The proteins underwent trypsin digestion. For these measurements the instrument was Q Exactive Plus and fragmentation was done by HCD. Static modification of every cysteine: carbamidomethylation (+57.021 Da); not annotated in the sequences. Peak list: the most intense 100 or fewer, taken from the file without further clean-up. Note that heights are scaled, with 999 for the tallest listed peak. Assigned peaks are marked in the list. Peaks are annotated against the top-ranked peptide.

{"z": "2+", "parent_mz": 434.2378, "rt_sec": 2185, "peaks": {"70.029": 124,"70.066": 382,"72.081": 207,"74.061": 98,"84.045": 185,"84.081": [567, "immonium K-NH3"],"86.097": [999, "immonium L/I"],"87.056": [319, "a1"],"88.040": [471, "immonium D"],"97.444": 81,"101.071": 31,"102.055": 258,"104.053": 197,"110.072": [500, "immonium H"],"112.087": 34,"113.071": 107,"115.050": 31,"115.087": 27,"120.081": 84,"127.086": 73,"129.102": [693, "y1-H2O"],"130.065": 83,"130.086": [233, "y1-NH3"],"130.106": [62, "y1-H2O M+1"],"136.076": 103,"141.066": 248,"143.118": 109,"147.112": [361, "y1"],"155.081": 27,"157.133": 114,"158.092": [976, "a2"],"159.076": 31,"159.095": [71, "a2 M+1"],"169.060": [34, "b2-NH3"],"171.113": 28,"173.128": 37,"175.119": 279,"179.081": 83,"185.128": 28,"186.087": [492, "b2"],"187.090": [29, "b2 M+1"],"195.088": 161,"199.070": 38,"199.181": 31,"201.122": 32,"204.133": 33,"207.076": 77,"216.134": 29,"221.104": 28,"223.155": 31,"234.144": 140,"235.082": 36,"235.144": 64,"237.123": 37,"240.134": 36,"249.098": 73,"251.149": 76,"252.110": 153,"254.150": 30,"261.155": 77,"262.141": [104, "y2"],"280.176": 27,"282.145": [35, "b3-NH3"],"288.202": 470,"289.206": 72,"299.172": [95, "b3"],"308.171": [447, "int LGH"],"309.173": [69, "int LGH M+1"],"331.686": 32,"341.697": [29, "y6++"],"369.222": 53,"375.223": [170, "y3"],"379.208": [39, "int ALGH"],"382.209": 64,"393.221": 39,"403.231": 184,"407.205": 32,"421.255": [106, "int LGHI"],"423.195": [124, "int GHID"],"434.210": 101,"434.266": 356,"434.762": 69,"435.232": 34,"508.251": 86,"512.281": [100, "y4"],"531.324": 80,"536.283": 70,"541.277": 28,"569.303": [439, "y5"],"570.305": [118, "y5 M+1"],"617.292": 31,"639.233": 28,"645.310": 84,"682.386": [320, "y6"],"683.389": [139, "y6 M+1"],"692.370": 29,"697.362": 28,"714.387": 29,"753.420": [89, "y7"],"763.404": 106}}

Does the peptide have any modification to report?
None.

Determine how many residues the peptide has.
It contains 8 residues.

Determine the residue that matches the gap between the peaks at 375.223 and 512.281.
It works out to 137.058, which fits histidine (H) (residue mass 137.059).

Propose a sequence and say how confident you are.
NALGHIDK (high)

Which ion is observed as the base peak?
For m/z 86.097, the assignment is immonium L/I: the immonium ion of leucine or isoleucine.